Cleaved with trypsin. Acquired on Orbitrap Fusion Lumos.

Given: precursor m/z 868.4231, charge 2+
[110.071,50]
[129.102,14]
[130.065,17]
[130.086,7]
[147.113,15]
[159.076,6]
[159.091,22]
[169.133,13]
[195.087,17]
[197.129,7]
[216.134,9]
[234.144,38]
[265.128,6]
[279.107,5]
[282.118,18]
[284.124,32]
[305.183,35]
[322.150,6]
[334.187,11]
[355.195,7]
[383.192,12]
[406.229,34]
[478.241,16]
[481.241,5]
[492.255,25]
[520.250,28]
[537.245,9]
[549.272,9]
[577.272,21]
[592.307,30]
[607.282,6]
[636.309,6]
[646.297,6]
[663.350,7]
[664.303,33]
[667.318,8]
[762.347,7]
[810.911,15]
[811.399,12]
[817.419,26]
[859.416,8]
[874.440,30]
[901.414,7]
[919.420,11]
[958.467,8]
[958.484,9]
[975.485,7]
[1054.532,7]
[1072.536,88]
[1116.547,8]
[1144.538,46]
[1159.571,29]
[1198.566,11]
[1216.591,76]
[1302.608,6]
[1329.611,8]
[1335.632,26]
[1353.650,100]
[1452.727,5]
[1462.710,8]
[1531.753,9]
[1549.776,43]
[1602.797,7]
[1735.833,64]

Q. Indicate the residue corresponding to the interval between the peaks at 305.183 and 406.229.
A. The match is threonine (T): gap 101.046, residue mass 101.048.

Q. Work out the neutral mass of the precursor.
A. The expression (m/z − 1.00728) × 2 evaluates to 1734.832 Da.

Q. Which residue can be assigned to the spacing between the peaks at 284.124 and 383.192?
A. The step is 99.068; valine (V) has residue mass 99.068 and matches it.

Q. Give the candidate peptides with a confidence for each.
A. DAPVHGSPTGPGAWTASK, 99%

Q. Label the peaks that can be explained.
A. 147.113 y1 | 234.144 y2 | 305.183 y3 | 406.229 y4 | 592.307 y5 | 663.350 y6 | 817.419 y8 | 874.440 y9 | 975.485 y10 | 1072.536 y11 | 1159.571 y12 | 1216.591 y13 | 1353.650 y14 | 1452.727 y15 | 1549.776 y16 | 810.911 y17^2+ | 284.124 b3 | 383.192 b4 | 520.250 b5 | 577.272 b6 | 664.303 b7 | 919.420 b10 | 1144.538 b13 | 129.102 y1-H2O | 130.086 y1-NH3 | 216.134 y2-H2O | 958.467 y10-NH3 | 1054.532 y11-H2O | 1335.632 y14-H2O | 1531.753 y16-H2O | 1602.797 y17-H2O | 646.297 b7-H2O | 901.414 b10-H2O | 159.076 a2 | 355.195 a4 | 492.255 a5 | 636.309 a7 | 1116.547 a13 | 859.416 precursor-H2O^2+ | 1735.833 precursor | 169.133 PV-CO internal | 195.087 HG internal | 197.129 PV internal | 282.118 HGS internal | 334.187 PVH internal | 478.241 PVHGS internal | 481.241 PTGPGA internal | 110.071 imm(H) | 159.091 imm(W)

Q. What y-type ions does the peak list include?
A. y1, y2, y3, y4, y5, y6, y8, y9, y10, y11, y12, y13, y14, y15, y16 and y17.

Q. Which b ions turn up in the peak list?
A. b3, b4, b5, b6, b7, b10 and b13.

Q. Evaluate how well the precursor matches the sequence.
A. The calculated m/z is 868.4236, so the error is -0.5 ppm.

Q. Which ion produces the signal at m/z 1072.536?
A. The signal at m/z 1072.536 corresponds to y11, namely the last 11 residues (PTGPGAWTASK), charge 1+.